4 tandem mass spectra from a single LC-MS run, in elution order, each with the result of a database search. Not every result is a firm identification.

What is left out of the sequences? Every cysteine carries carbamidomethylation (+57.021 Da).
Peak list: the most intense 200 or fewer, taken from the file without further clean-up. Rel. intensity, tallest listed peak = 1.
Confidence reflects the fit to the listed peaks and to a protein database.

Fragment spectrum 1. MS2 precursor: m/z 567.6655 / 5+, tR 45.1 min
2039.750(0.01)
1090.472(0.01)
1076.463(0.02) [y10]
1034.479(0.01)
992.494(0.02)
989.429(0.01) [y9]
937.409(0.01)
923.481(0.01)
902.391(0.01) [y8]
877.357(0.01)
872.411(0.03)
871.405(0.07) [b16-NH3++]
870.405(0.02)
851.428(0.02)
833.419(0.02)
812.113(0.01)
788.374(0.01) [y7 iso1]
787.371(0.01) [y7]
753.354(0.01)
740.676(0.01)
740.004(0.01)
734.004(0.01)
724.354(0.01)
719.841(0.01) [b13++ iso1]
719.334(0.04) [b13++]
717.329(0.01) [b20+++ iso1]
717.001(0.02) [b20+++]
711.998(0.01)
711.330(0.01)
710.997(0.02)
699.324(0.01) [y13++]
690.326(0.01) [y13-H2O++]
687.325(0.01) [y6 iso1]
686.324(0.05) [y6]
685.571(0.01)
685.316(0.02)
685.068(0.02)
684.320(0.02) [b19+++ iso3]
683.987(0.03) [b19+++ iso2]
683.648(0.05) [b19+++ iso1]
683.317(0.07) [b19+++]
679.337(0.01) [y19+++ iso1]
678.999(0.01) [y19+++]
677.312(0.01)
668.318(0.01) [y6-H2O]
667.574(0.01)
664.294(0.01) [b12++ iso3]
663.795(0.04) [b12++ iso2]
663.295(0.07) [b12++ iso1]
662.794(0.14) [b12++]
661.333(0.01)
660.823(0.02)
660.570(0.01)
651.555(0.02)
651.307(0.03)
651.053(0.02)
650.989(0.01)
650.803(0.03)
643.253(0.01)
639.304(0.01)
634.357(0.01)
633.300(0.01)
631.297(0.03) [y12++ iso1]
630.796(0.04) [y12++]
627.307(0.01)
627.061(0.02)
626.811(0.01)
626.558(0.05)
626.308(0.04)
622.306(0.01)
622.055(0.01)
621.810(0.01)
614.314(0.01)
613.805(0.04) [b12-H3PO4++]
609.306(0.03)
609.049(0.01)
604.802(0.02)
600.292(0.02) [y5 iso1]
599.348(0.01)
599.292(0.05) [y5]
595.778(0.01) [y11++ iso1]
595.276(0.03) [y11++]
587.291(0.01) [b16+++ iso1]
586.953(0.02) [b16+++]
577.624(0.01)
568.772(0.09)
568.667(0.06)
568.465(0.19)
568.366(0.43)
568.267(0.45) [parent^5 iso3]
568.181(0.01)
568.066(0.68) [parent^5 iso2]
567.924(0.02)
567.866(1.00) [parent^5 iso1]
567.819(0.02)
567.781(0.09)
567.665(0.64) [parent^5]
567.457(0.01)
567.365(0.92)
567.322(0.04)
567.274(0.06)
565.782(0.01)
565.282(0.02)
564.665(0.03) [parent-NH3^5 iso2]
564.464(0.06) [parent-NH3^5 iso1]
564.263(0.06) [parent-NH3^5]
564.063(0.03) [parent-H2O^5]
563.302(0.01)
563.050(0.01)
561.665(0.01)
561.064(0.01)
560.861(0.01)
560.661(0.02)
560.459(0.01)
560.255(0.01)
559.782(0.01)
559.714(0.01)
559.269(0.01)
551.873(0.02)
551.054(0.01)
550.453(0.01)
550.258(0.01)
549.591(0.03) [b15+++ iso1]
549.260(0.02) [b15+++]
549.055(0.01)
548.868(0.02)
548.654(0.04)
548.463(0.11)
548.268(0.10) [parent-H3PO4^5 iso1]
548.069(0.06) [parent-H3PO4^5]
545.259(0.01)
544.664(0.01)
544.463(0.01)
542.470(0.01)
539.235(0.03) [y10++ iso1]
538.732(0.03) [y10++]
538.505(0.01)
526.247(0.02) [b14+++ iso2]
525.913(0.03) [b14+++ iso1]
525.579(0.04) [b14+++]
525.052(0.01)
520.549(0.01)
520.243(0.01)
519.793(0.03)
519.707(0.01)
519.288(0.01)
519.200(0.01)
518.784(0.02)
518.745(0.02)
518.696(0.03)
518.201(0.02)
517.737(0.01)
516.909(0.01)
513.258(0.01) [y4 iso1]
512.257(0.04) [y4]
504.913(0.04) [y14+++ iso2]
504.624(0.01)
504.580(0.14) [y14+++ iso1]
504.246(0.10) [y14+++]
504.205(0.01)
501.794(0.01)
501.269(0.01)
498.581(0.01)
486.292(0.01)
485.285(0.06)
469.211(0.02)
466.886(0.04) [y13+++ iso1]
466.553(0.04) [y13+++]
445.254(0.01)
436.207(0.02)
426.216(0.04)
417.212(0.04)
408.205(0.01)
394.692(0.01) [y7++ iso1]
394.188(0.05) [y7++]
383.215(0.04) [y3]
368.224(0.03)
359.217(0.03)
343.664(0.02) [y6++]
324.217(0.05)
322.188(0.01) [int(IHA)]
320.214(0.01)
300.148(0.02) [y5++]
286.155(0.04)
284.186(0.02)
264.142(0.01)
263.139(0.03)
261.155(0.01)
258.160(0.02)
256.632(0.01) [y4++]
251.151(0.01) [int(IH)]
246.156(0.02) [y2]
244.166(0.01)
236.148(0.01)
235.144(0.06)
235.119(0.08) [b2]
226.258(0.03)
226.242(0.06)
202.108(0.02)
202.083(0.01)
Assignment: PHS(ph)AGNRPIAQDIHAISSDTSSEHAR (secure)
PTMs: phosphorylation on S3

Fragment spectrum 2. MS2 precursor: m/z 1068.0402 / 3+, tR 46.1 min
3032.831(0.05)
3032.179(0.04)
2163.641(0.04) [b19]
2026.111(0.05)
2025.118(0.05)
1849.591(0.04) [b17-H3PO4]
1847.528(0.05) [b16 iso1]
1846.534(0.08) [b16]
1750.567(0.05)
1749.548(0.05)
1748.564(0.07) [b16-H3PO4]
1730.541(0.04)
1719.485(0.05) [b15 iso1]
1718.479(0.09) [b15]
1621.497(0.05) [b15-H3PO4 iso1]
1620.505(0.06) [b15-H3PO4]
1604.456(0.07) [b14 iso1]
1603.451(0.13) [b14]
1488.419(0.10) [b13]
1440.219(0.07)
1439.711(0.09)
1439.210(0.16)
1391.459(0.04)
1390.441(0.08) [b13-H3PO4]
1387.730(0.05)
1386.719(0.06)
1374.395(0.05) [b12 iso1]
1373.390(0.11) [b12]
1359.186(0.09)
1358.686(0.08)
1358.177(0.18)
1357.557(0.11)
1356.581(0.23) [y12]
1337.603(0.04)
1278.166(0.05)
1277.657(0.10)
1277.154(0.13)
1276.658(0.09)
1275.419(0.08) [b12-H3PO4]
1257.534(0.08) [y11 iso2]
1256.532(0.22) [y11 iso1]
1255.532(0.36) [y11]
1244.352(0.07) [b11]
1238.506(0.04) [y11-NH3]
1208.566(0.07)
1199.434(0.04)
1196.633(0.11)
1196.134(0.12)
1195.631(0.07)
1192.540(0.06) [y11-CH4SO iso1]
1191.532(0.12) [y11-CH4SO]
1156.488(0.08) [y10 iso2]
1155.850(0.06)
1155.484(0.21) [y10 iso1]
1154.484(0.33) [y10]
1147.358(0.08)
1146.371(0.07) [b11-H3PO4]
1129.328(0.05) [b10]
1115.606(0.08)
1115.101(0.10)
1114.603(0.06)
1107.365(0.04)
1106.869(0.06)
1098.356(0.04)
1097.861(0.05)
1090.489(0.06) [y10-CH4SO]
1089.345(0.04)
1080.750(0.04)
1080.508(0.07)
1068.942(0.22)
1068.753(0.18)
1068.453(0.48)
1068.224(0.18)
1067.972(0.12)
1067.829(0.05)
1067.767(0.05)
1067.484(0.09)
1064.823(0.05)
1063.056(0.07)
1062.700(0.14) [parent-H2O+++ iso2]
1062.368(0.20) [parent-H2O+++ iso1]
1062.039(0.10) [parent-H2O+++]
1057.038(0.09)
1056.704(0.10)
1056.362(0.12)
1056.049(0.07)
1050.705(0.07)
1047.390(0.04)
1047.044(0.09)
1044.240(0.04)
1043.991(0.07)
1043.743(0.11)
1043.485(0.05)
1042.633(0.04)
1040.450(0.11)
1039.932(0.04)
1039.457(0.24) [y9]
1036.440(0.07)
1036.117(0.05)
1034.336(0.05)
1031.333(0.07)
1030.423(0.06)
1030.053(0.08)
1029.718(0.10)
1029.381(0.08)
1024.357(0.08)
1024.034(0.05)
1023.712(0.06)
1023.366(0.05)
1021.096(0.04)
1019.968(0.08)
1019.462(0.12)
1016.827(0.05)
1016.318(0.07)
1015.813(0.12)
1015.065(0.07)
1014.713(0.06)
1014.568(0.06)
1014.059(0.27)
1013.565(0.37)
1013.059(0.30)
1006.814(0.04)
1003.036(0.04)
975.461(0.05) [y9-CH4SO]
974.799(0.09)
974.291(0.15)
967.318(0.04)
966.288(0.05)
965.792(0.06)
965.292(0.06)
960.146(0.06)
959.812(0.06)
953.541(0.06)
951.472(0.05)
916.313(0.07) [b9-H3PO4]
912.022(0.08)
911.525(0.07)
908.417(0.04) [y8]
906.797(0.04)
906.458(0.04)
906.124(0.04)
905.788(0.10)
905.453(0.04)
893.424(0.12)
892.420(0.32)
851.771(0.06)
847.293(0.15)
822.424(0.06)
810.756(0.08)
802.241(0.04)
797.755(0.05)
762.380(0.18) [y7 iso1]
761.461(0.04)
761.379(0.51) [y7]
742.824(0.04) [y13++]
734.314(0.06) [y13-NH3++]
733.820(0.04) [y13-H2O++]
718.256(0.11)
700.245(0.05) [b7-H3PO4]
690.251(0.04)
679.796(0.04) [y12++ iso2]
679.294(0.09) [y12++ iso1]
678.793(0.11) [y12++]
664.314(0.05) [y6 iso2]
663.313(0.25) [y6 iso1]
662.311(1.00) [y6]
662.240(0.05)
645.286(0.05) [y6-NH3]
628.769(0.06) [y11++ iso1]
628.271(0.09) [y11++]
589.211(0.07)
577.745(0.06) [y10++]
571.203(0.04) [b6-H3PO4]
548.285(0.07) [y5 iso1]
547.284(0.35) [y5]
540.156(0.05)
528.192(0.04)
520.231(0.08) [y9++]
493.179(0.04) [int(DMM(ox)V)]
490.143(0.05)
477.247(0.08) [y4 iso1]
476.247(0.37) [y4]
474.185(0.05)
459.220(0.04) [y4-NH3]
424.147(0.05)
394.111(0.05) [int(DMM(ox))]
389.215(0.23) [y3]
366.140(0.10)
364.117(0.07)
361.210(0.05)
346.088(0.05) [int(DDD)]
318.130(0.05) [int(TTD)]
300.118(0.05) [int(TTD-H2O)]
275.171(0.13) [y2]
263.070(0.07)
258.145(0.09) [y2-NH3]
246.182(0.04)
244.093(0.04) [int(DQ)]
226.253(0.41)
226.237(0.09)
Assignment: VS(ph)N(deam)GDDEESDDEDDDQTTDMM(ox)VDASNQK (probable)
PTMs: phosphorylation on S2, deamidation on N3 and oxidation on M21; Protein match: Pre-rRNA-processing protein TSR2 (At5g27990, A0A5S9YA62)

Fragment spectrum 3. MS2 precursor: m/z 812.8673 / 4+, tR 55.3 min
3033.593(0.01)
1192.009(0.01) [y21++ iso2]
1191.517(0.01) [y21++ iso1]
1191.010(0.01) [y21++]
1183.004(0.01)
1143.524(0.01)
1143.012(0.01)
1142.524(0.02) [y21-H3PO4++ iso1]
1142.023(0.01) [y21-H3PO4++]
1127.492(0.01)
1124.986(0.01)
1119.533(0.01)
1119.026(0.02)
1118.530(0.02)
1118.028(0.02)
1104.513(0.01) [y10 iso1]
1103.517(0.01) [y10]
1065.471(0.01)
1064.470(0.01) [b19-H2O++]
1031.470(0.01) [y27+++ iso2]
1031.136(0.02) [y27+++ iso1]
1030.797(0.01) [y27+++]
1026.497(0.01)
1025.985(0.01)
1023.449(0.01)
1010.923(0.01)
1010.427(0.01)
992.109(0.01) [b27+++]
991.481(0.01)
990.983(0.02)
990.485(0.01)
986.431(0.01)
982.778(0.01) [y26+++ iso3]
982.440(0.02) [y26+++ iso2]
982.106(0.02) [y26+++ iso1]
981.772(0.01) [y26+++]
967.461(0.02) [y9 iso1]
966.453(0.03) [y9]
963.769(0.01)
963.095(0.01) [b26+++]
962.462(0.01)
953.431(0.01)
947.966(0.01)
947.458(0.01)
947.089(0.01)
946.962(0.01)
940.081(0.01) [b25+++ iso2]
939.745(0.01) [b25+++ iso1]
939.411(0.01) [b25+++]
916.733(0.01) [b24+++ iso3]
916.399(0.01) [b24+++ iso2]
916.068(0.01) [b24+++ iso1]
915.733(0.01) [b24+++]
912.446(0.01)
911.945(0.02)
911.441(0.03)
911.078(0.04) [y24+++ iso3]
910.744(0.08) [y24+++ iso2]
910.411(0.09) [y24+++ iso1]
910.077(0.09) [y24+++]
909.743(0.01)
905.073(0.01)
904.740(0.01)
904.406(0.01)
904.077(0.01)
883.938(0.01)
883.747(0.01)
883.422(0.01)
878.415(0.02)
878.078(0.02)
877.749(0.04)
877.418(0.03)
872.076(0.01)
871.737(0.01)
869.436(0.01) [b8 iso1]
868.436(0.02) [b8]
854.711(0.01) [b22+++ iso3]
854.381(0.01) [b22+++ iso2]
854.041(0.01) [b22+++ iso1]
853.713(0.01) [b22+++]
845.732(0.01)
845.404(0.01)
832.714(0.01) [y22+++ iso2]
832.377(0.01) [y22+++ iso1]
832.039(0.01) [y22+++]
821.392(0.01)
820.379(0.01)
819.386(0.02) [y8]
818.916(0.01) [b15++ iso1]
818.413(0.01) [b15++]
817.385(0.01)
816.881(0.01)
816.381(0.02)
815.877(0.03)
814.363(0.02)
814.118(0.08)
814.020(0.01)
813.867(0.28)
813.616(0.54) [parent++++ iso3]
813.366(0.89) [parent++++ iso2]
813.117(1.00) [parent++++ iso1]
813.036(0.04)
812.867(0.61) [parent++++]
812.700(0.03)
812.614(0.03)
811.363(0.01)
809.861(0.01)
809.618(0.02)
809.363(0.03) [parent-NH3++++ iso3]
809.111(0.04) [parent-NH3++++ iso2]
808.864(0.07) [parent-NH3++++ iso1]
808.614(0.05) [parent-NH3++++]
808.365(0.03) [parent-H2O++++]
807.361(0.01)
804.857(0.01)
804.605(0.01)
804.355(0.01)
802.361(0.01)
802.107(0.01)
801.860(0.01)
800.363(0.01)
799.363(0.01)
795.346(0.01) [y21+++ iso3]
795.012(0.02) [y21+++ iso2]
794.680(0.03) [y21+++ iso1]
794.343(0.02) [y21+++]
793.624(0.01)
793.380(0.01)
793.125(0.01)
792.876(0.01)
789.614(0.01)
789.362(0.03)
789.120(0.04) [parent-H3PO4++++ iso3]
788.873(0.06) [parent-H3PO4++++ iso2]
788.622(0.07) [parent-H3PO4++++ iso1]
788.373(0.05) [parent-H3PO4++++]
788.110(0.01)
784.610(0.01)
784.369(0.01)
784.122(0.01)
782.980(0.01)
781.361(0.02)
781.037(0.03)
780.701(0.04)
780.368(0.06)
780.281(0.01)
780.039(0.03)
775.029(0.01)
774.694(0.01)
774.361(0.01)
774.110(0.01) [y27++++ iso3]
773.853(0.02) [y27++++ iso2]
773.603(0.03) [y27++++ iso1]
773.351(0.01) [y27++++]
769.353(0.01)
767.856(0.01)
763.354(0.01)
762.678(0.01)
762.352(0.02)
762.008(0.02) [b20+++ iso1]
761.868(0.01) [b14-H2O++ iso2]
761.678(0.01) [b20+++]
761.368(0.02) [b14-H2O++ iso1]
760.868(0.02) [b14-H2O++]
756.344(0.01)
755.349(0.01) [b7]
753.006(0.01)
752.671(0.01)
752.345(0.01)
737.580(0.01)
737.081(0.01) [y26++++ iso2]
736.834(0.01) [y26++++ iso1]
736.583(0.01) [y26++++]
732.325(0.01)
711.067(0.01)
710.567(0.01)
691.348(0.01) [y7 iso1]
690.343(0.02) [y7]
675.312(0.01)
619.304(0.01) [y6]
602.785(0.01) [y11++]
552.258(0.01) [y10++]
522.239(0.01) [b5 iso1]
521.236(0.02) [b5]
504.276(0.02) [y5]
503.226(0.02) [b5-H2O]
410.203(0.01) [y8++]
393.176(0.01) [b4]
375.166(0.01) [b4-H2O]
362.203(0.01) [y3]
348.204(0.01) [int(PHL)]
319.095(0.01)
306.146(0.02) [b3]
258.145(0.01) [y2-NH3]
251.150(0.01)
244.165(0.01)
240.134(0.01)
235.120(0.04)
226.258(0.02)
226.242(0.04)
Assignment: TGFSQPHLPNSERSPS(ph)QNTHFEAN(deam)AASQK (favoured)

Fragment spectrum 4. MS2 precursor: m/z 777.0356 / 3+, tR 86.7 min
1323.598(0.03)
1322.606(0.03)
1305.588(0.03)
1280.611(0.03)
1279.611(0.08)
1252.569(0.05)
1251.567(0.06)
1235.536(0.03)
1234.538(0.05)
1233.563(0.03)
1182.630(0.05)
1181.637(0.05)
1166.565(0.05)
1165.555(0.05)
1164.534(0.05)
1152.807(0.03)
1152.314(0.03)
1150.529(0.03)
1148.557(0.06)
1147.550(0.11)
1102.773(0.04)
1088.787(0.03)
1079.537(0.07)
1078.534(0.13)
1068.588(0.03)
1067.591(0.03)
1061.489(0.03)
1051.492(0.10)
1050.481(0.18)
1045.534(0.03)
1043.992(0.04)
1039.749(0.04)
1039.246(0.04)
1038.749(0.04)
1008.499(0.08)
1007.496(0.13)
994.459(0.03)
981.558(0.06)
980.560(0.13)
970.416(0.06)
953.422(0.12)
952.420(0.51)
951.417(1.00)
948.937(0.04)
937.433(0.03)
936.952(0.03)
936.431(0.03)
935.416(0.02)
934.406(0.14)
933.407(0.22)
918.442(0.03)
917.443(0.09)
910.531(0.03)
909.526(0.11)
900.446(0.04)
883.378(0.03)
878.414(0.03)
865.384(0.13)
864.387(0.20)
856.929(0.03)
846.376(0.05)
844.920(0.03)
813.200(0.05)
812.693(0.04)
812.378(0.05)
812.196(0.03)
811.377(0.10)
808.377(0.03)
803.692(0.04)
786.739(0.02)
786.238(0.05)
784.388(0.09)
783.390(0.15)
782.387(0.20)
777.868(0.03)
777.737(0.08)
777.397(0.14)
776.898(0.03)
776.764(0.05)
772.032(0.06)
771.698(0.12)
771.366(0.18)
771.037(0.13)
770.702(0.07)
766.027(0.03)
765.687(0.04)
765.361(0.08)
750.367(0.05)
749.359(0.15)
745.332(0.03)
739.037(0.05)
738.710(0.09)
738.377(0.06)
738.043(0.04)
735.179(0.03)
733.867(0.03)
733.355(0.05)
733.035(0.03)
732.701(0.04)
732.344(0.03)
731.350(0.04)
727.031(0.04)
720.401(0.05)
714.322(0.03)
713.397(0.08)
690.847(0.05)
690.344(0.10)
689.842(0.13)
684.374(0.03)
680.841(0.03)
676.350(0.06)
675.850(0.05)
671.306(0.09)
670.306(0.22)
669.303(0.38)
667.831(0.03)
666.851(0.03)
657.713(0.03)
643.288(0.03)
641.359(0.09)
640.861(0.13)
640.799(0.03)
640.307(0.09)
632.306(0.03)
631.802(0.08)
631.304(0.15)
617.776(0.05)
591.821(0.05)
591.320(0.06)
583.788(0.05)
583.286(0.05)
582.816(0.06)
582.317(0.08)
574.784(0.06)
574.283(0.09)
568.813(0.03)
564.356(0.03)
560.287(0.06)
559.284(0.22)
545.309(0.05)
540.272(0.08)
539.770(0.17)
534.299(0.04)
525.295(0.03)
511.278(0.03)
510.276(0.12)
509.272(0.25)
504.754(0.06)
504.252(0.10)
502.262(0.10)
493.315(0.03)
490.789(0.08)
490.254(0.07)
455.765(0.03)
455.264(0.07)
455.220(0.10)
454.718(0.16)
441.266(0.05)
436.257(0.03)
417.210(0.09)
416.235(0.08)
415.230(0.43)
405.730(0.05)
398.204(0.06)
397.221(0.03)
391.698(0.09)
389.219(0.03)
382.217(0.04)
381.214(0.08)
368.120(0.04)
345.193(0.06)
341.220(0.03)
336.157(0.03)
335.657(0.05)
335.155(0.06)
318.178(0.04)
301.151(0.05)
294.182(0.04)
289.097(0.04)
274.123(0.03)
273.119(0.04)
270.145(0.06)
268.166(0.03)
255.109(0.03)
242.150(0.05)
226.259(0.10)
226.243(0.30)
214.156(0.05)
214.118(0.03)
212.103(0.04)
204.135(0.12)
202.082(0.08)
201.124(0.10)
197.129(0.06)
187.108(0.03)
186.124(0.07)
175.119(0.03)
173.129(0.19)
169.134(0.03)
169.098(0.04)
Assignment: no peptide assigned

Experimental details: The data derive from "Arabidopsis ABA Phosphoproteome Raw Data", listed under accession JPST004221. The sample originates from Arabidopsis thaliana. Sample details: strain: Col-0; genotype: wild type; material: shoot; treatment: abscisic acid (ABA); dose: 50 µM; time: 90 min; extract: phosphopeptide enrichment (HAMMOC). For digestion, trypsin was used. Acquired on Q Exactive with HCD.